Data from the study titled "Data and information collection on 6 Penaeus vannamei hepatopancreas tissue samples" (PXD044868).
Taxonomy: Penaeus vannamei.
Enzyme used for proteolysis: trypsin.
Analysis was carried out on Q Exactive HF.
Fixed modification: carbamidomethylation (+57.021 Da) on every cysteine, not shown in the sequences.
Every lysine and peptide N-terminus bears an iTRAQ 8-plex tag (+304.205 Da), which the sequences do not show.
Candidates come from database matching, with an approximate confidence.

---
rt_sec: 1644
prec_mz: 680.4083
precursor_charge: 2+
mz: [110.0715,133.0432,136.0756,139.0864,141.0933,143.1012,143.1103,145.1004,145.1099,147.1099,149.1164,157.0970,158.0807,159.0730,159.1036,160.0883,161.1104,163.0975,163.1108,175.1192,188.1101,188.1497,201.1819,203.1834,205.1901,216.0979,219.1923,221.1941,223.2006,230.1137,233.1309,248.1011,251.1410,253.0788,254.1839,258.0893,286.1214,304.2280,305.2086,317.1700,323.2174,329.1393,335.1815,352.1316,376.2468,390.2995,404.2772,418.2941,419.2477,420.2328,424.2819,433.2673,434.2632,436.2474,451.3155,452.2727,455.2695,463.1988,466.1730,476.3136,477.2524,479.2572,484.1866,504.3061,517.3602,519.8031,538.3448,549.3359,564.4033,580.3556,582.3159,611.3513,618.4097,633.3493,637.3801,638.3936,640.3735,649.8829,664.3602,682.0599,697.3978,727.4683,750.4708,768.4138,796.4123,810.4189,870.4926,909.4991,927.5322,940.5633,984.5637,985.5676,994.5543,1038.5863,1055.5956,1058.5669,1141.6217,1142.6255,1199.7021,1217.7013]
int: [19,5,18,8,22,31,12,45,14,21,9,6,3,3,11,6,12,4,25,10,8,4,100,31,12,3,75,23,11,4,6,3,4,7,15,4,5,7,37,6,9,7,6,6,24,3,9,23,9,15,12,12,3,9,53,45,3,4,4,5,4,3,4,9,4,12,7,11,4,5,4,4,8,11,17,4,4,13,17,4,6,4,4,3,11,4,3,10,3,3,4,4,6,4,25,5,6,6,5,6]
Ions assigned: 451.3155 y1 +K, 564.4033 y2 +I, 727.4683 y3 +Y, 927.5322 y5 +AE, 984.5637 y6 +G, 376.2468 b1 +A, 433.2673 b2 +G, 504.3061 b3 +A, 633.3493 b4 +E, 796.4123 b5 +Y, 909.4991 b6 +I, 455.2695 y5-H2O^2+, 476.3136 a3, 768.4138 a5, 136.0756 immonium Y, 985.5676 y6 isotope
Shortlist:
#1 AGAEYIK [good, 90%]
PTMs: only the fixed ones
Formula: C48[13C]14H102N14[15N]2O17
Mass error: +0.1 ppm
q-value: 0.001